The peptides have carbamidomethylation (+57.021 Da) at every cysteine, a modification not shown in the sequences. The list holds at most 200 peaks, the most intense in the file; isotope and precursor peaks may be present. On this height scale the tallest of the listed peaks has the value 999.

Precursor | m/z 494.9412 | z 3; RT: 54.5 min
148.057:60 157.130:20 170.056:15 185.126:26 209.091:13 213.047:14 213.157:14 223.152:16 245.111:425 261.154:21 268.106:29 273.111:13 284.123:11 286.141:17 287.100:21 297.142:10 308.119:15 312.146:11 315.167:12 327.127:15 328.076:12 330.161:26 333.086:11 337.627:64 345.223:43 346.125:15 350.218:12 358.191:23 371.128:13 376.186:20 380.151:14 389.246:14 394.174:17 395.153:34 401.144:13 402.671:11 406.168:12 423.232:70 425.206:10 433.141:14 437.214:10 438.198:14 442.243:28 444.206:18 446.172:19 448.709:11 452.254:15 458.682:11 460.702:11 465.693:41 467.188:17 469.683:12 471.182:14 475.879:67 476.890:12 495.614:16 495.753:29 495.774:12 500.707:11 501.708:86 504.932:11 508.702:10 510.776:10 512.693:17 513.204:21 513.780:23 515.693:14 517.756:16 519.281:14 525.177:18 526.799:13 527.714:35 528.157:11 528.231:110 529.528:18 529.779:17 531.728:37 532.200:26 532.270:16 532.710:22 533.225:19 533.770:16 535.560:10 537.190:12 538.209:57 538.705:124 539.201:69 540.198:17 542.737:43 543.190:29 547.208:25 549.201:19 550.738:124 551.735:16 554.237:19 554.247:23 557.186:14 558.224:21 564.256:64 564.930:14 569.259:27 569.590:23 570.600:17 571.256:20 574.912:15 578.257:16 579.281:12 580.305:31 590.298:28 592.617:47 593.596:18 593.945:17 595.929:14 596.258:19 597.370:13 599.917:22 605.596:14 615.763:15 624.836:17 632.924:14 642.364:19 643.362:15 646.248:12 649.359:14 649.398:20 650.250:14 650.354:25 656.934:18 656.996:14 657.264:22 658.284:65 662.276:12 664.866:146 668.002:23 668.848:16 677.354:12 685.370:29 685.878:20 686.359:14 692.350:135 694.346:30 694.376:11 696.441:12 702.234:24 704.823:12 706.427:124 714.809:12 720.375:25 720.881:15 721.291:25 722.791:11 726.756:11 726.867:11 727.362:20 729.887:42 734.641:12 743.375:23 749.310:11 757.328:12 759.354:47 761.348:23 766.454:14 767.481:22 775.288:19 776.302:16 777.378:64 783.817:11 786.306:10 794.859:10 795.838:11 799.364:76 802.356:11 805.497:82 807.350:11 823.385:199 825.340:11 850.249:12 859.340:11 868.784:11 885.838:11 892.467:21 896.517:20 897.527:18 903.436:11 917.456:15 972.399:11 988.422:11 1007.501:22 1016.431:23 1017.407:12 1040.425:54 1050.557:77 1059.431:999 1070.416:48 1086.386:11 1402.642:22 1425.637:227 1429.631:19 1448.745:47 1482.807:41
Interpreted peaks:
ion	m/z
a2	157.130
b2	185.126
y5	597.370
b13++	668.848
y13++	685.370
y6	696.441
y7	767.481
y8	896.517
y8 isotope	897.527
p	1482.807
Leading candidate: IASDSIEAVHLSLK
Probability: 0.90
Lower-ranked matches: none
Share of listed intensity explained: 3%; Bonds covered: 7 of 13; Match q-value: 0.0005; Taxon: Cuniculiplasma divulgatum; Neutral mass: 1481.802 Da

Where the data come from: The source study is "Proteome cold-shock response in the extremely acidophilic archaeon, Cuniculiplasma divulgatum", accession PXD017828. Sample source (organism): Cuniculiplasma divulgatum. Sample conditions: strain: S5 (JCM 30642T); material: cells; medium: modified DSMZ medium 88. Digestion protease: trypsin.